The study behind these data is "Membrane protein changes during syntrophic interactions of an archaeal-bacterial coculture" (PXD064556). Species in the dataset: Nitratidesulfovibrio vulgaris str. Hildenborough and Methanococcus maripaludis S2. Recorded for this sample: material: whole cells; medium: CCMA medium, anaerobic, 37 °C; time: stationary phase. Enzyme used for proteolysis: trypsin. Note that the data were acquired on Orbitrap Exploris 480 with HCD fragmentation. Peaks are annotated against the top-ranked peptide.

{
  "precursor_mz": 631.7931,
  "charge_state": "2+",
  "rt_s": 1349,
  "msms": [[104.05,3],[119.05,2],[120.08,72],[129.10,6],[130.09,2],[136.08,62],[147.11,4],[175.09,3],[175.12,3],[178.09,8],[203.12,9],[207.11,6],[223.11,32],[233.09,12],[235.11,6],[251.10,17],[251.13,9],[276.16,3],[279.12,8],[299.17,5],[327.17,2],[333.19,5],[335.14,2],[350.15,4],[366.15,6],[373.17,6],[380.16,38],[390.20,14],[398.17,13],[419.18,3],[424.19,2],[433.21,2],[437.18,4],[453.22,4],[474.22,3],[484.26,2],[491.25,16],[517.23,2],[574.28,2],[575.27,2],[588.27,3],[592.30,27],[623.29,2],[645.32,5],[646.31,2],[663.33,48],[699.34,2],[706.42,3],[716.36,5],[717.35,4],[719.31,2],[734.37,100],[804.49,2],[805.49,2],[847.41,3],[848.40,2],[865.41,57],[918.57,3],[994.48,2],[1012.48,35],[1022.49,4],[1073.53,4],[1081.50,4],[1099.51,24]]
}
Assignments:
y1 147.11
y2 276.16
y3 390.20
y4 491.25
y5 592.30
y6 663.33
y7 734.37
y8 865.41
y8^2+ 433.21
y9 1012.48
y10 1099.51
b2 251.10
b3 398.17
y1-18 129.10
y1-17 130.09
y3-17 373.17
y4-17 474.22
y5-18 574.28
y5-17 575.27
y6-18 645.32
y7-18 716.36
y8-18 847.41
y9-18 994.48
y10-18 1081.50
b2-18 233.09
b3-18 380.16
a2 223.11
int SF-28 207.11
int SF 235.11
int FM 279.12
int FMA 350.15
int SFM 366.15
int SFMA 437.18
imm. M 104.05
imm. F 120.08
imm. Y 136.08
Proposed sequence: YSFMAATTNEK
Confidence: confident, 99%
Other candidates: none found
Mods: none
Error: +5.3 ppm
Matched intensity: 87%
Cleavages seen: 10 of 10
Measured neutral mass: 1261.572 Da
Order not shown by the fragments: none